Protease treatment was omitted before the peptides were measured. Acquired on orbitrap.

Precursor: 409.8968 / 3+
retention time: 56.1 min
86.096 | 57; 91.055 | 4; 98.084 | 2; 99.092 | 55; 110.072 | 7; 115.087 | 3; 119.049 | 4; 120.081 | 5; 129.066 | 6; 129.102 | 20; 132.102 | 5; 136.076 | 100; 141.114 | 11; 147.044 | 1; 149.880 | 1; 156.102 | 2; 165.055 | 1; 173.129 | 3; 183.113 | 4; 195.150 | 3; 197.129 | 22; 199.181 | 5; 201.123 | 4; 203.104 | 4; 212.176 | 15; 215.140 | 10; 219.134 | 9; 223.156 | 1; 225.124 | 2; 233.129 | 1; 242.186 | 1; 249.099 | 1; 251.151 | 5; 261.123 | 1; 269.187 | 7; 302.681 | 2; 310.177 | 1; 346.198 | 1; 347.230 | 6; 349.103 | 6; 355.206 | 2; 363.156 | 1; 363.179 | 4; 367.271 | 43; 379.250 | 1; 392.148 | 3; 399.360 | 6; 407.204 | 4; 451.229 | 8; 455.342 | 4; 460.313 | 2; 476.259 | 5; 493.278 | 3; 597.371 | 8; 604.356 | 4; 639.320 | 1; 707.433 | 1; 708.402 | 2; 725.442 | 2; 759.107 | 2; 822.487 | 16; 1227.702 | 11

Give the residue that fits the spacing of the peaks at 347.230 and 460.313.
Measured gap 113.083 versus residue mass 113.084: a match to leucine or isoleucine (L/I).

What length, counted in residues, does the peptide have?
It contains 10 residues.

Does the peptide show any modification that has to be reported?
No, none to report.

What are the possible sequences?
EIYPQHLKSL
Confidence: 99%
Alternatives: -

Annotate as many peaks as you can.
132.102: y1
219.134: y2
347.230: y3
460.313: y4
597.371: y5
822.487: y7
493.278: y8++
201.123: y2-H2O
708.402: y6-NH3
225.124: b2-H2O
215.140: a2
223.156: int(HL-CO)
233.129: int(YP-CO)
242.186: int(LK)
251.151: int(HL)
261.123: int(YP)
363.179: int(PQH)
476.259: int(PQHL)
604.356: int(PQHLK)
86.096: imm(L/I)
110.072: imm(H)
136.076: imm(Y)

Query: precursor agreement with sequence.
Referenced to the computed m/z of 409.8959, the error is +2.2 ppm.

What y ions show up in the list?
y1, y2, y3, y4, y5, y7 and y8.

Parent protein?
Mediator of RNA polymerase II transcription subunit 13 (MED13, Q9UHV7), residues 1705 to 1714.